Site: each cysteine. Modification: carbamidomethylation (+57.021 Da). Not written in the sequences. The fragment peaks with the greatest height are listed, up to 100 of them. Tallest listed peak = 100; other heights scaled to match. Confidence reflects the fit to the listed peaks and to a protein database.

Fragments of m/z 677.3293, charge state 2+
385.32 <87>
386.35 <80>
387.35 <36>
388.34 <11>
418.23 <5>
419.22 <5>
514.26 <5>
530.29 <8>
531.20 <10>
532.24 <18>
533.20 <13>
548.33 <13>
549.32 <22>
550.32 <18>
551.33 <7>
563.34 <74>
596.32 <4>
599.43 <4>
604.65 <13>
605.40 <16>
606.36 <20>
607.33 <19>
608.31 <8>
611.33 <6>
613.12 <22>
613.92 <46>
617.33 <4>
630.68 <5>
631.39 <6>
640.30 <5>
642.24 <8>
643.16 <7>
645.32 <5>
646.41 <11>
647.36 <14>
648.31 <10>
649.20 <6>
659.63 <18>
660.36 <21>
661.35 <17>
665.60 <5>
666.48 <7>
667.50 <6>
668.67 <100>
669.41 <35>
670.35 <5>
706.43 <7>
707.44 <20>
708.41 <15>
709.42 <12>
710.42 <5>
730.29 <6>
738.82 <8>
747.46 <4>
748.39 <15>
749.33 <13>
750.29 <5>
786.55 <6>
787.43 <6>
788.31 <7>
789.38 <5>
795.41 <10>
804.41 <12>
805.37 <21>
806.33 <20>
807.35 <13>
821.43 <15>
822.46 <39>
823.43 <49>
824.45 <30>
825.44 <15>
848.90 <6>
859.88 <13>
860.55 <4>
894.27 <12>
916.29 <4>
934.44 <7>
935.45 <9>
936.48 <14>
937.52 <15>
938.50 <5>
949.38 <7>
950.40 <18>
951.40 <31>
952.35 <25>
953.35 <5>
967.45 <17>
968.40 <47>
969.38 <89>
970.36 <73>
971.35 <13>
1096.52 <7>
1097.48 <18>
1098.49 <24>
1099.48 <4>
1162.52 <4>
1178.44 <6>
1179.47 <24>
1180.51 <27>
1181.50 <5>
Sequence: NCQKYKDELR (98%)
Chemical formula: C56H92N18O19S
Calculated mass: 1352.6507 Da
Share of listed intensity explained: 22%
Bond coverage: 6 of 9
Source protein: Mitochondria-eating protein C-terminal domain-containing protein (CGI_10002917, K1QK25)
Protein positions: 480-489
Protein's organism: Magallana gigas
Residues the ladder does not order: N1-Q3, E8-L9
Fragment annotation: 532.24 (y4), 660.36 (y5), 823.43 (y6), 951.40 (y7), 531.20 (b4), 822.46 (b6), 937.52 (b7), 1179.47 (b9), 934.44 (y7-NH3), 804.41 (b6-H2O), 1162.52 (b9-NH3), 805.37 (b6-NH3 or y6-H2O), 668.67 (p-H2O^2), 824.45 (y6 isotope), 938.50 (b7 isotope)

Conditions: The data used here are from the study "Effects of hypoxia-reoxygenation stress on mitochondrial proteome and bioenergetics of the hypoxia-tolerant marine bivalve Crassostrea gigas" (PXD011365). The specimen is from Magallana gigas. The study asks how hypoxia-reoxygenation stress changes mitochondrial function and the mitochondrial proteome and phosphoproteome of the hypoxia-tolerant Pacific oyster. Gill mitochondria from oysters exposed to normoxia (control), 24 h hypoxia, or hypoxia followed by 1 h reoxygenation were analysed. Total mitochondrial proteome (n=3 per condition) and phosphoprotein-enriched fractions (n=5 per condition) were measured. Sample conditions: material: gill mitochondria; extract: phosphoprotein-enriched mitochondrial proteins. The enzyme used for digestion was trypsin. Fragment m/z values are accurate only to about 0.5.